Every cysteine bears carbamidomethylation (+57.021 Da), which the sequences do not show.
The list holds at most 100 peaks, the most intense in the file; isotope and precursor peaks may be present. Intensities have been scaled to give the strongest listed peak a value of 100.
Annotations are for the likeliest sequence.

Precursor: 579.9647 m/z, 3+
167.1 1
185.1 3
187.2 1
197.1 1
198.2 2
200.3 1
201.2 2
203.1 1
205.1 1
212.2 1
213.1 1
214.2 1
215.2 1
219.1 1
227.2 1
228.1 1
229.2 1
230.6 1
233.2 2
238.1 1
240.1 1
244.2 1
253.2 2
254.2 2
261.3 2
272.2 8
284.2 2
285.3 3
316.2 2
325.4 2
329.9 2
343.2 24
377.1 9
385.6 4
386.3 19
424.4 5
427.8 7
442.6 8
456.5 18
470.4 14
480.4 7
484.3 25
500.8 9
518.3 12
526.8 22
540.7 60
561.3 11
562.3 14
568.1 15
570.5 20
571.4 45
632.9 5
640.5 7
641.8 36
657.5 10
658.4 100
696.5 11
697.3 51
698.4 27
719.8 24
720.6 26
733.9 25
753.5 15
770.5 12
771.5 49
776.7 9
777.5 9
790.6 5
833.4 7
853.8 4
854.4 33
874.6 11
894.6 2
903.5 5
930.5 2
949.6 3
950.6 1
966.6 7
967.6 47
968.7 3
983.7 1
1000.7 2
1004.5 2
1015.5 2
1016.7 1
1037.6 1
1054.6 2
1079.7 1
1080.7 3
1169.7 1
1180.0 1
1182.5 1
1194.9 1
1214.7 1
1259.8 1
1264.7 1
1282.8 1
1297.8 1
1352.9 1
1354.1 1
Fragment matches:
mz,ion
254.2,y2-H2O
272.2,y2
325.4,y3-H2O
329.9,y6++
343.2,y3
386.3,y7++
424.4,b3
427.8,b7++
456.5,y4
484.3,b8++
518.3,y14+++
526.8,y10-H2O++
540.7,b9++
571.4,y5
632.9,b11-H2O++
641.8,b11++
658.4,y6
733.9,b13++
753.5,y7-H2O
771.5,y7
776.7,y14++
777.5,b14++
854.4,b7
949.6,b8-H2O
950.6,b8-H2O isotope
967.6,b8
968.7,b8 isotope
1080.7,b9
ID: WTK[Label:13C(6)15N(2)]EDDAILSDLASR[Label:13C(6)15N(4)] (prob. 99%)
Modified residues: a heavy SILAC label on K3 and a heavy SILAC label on R15
Precursor error: +1.3 ppm
Matched intensity: 61%
Stretches of unproven order: T2-K3, E4-A7

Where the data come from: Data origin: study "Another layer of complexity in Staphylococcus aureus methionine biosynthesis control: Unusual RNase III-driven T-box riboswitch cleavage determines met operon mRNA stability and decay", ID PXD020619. Organism of origin: Staphylococcus aureus subsp. aureus str. Newman. Experimental condition: strain: Newman; material: cells; medium: chemically defined medium without methionine; treatment: methionine addition after methionine deprivation; dose: 10 mM methionine. Protein cleavage by trypsin. Fragment masses are of low resolution, good to about 0.5 m/z.